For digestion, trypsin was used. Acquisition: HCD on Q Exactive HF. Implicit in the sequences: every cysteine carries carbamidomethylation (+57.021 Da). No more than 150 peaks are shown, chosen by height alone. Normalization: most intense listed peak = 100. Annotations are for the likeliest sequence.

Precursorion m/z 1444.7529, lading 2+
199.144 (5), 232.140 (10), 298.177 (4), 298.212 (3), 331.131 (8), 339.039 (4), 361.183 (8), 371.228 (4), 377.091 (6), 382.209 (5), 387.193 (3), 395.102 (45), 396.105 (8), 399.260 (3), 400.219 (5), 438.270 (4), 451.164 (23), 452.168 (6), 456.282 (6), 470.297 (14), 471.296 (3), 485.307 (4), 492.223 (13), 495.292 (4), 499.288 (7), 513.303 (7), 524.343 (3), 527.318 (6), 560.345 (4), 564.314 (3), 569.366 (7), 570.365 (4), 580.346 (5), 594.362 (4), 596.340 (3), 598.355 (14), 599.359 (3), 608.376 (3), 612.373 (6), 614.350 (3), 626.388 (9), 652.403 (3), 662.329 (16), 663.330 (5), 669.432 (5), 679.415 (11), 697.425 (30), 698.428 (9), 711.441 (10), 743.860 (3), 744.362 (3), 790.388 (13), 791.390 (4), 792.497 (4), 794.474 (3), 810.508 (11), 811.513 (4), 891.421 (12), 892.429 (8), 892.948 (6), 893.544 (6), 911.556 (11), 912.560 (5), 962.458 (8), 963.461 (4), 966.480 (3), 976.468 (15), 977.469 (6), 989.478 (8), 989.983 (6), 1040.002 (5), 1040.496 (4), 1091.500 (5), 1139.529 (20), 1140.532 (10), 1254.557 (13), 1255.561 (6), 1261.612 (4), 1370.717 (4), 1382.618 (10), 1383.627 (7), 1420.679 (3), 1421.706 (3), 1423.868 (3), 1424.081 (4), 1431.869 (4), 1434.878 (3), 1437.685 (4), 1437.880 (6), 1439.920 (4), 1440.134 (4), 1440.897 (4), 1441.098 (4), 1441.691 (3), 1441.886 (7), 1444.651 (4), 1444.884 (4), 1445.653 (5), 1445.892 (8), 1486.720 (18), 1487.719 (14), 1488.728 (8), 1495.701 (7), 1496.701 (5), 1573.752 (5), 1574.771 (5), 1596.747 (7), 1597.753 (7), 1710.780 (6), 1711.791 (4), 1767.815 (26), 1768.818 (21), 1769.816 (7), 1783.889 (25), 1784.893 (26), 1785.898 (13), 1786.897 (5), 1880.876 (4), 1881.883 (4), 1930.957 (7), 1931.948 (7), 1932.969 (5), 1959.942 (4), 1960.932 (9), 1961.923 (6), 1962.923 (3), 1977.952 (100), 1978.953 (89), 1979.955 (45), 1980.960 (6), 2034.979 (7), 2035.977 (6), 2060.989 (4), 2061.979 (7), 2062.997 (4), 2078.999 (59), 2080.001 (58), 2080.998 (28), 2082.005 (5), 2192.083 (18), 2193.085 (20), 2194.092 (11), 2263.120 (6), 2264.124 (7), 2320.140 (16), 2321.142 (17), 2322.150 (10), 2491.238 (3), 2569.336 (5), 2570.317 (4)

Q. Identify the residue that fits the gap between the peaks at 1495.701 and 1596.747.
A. The observed gap, 101.046, agrees with the residue mass of threonine (T), 101.048.

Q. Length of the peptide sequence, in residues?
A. The peptide is 27 residues long.

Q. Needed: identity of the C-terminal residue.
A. R = arginine.

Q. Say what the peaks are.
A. 232.14 = y2+ +GR, 361.18 = y3+ +E, 492.22 = y4+ +M, 662.33 = y6+ +GL, 790.39 = y7+ +Q, 976.47 = y8+ +W, 1139.53 = y9+ +Y, 1254.56 = y10+ +D, 1382.62 = y11+ +Q, 1495.70 = y12+ +L, 1596.75 = y13+ +T, 1710.78 = y14+ +N, 1767.82 = y15+ +G, 1977.95 = y17+ +PI, 989.48 = y17++, 2079.00 = y18+ +T, 1040.00 = y18++, 2192.08 = y19+ +I, 2263.12 = y20+ +A, 2320.14 = y21+ +G, 199.14 = b2+ +VV, 298.21 = b3+ +V, 399.26 = b4+ +T, 456.28 = b5+ +G, 569.37 = b6+ +L, 626.39 = b7+ +G, 697.43 = b8+ +A, 810.51 = b9+ +I, 911.56 = b10+ +T, 1959.94 = y17-H2O+, 1960.93 = y17-NH3+, 2060.99 = y18-H2O+, 2061.98 = y18-NH3+, 438.27 = b5-H2O+, 608.38 = b7-H2O+, 679.42 = b8-H2O+, 792.50 = b9-H2O+, 893.54 = b10-H2O+, 669.43 = a8+, 371.23 = int. VTGL, 382.21 = int. PIGN, 596.34 = int. PIGNTL, 570.37 = b6+ 13C, 663.33 = y6+ 13C, 698.43 = b8+ 13C, 791.39 = y7+ 13C, 811.51 = b9+ 13C, 912.56 = b10+ 13C, 977.47 = y8+ 13C, 989.98 = y17++ 13C, 1040.50 = y18++ 13C, 1140.53 = y9+ 13C, 1255.56 = y10+ 13C, 1383.63 = y11+ 13C, 1496.70 = y12+ 13C, 1597.75 = y13+ 13C, 1711.79 = y14+ 13C, 1768.82 = y15+ 13C, 1769.82 = y15+ 13C2, 1961.92 = y17-NH3+ 13C, 1962.92 = y17-NH3+ 13C2, 1978.95 = y17+ 13C, 1979.96 = y17+ 13C2, 1980.96 = y17+ 13C3, 2063.00 = y18-NH3+ 13C, 2080.00 = y18+ 13C, 2081.00 = y18+ 13C2, 2082.01 = y18+ 13C3, 2193.09 = y19+ 13C, 2194.09 = y19+ 13C2, 2264.12 = y20+ 13C, 2321.14 = y21+ 13C, 2322.15 = y21+ 13C2

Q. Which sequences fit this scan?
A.
- VVVTGLGAITPIGNTLQDYWQGLMEGR (99%)

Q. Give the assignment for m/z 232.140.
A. m/z 232.140 is due to y2+, that is, the last 2 residues (GR), charge 1+.